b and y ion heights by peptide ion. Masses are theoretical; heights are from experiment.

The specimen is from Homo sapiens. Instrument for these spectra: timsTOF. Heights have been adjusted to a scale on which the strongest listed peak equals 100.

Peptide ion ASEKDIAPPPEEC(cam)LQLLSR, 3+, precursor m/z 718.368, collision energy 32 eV
[262.151,28] (y2), [288.119,41] (b3), [358.185,30] (b7(2+)), [375.235,48] (y3), [406.711,40] (b8(2+)), [445.250,30] (y7(2+)), [455.237,27] (b9(2+)), [488.319,35] (y4), [503.764,31] (b10(2+)), [531.241,38] (b5)
[568.285,32] (b11(2+)), [616.378,45] (y5), [622.819,28] (y10(2+)), [632.806,23] (b12(2+)), [644.325,10] (b6), [671.345,60] (y11(2+)), [712.822,19] (b13(2+)), [715.362,100] (b7), [719.872,51] (y12(2+)), [729.462,13] (y6)
[755.390,27] (y13(2+)), [812.415,23] (b8), [833.393,30] (b15(2+)), [889.492,18] (y7), [889.935,25] (b16(2+)), [909.468,35] (b9), [989.993,21] (b18(2+)), [1006.520,28] (b10), [1018.535,16] (y8), [1147.578,15] (y9)
[1244.630,17] (y10), [1341.683,12] (y11)

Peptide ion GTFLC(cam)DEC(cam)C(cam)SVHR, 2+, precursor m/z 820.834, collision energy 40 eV
[306.145,71] (b3), [312.178,28] (y2), [411.246,32] (y3), [419.229,29] (b4), [498.278,33] (y4), [579.260,12] (b5), [658.309,38] (y5), [694.286,34] (b6), [818.340,69] (y6), [823.329,100] (b7)
[947.382,34] (y7), [983.360,32] (b8), [1062.409,28] (y8), [1222.440,53] (y9), [1335.524,43] (y10)

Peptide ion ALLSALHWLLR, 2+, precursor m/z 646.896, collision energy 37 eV
[288.203,8] (y2), [385.245,59] (b4), [401.287,35] (y3), [587.366,80] (y4), [706.425,71] (b7), [724.425,34] (y5), [837.509,58] (y6), [908.547,100] (y7), [995.578,95] (y8), [1108.663,15] (y9)

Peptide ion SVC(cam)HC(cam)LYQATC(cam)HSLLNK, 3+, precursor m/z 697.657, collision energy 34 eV
[347.138,70] (b3), [356.211,41] (y6(2+)), [374.240,71] (y3), [484.197,58] (b4), [487.324,56] (y4), [560.239,94] (b9(2+)), [574.356,70] (y5), [644.228,87] (b5), [711.415,49] (y6), [757.312,59] (b6)
[759.308,9] (b12(2+)), [802.824,100] (b13(2+)), [804.387,75] (y13(2+)), [859.366,85] (b14(2+)), [871.445,57] (y7), [872.917,66] (y14(2+)), [915.908,56] (b15(2+)), [920.375,55] (b7), [952.932,41] (y15(2+)), [972.493,44] (y8)
[1043.530,61] (y9), [1048.434,19] (b8), [1119.471,56] (b9), [1171.589,9] (y10), [1220.519,54] (b10)

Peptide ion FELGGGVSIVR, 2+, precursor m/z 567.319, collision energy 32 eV
[274.187,36] (y2), [277.118,48] (b2), [387.271,18] (y3), [390.202,20] (b3), [474.303,52] (y4), [573.372,9] (y5), [630.393,36] (y6), [687.415,22] (y7), [744.436,100] (y8), [857.520,38] (y9)
[860.451,27] (b9), [986.563,25] (y10)

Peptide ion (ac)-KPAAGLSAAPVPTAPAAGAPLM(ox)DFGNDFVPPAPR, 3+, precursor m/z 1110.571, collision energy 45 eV
[272.172,23] (y2), [537.314,100] (y5), [636.383,30] (y6), [783.451,6] (y7), [1000.038,19] (b22(2+)), [1012.521,16] (y9), [1028.501,27] (y20(2+)), [1069.542,16] (y10), [1274.131,16] (b27(2+)), [1397.199,10] (b29(2+))

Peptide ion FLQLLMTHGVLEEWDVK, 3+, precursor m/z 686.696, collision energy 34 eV
[246.181,100] (y2), [389.218,79] (b3), [502.302,51] (b4), [547.287,41] (y4), [606.306,64] (y10(2+)), [656.830,79] (y11(2+)), [722.350,32] (y12(2+)), [778.893,49] (y13(2+)), [805.373,34] (y6), [835.435,65] (y14(2+))
[956.006,52] (y16(2+)), [1017.525,31] (y8), [1211.605,33] (y10), [1312.653,8] (y11)

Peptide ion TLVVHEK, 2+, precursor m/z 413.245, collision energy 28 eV
[215.139,14] (b2), [276.155,27] (y2), [413.214,95] (y3), [413.276,9] (b4), [512.283,69] (y4), [550.335,4] (b5), [611.351,100] (y5), [724.435,36] (y6)

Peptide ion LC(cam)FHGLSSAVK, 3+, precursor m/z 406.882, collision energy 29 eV
[404.250,49] (y4), [553.277,37] (y10(2+)), [558.249,49] (b4), [615.271,100] (b5), [661.388,32] (y7), [798.447,73] (y8)

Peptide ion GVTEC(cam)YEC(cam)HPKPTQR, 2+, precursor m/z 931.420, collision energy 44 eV
[258.145,42] (b3), [387.187,36] (b4), [501.278,100] (y4), [547.218,47] (b5), [629.373,57] (y5), [726.426,73] (y6), [839.324,25] (b7), [863.485,36] (y7), [1023.515,35] (y8), [1136.414,34] (b9)
[1152.558,6] (y9), [1361.561,40] (b11)

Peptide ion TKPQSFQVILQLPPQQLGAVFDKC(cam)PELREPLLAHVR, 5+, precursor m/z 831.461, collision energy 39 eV
[409.214,80] (b7(2+)), [458.748,67] (b8(2+)), [571.832,44] (b10(2+)), [635.861,39] (b11(2+)), [689.362,35] (b6), [715.417,47] (y12(2+)), [740.930,51] (b13(2+)), [795.433,59] (y13(2+)), [817.420,25] (b7), [916.489,33] (b8)
[917.515,36] (b16(2+)), [1029.573,52] (b9), [1075.581,35] (y18(2+)), [1104.091,100] (y19(2+)), [1161.154,55] (b21(2+)), [1270.715,26] (b11)

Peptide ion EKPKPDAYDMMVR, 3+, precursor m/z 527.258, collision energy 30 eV
[405.228,89] (y3), [536.268,51] (y4), [549.241,71] (y9(2+)), [651.295,100] (y5), [661.815,52] (y11(2+)), [695.372,54] (b6), [814.359,45] (y6), [885.396,65] (y7), [929.473,51] (b8), [1000.423,48] (y8)
[1097.475,79] (y9)

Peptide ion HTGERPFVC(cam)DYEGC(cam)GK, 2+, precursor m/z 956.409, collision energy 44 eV
[364.165,100] (y3), [421.186,98] (y4), [550.229,52] (y5), [713.292,84] (y6), [1199.526,58] (b10)

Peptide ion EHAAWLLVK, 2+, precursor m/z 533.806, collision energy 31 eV
[267.109,53] (b2), [338.146,26] (b3), [359.265,100] (y3), [409.183,38] (b4), [472.349,35] (y4), [595.262,67] (b5), [658.429,76] (y5), [708.346,41] (b6), [729.466,64] (y6), [800.503,17] (y7)
[821.430,19] (b7), [920.499,49] (b8)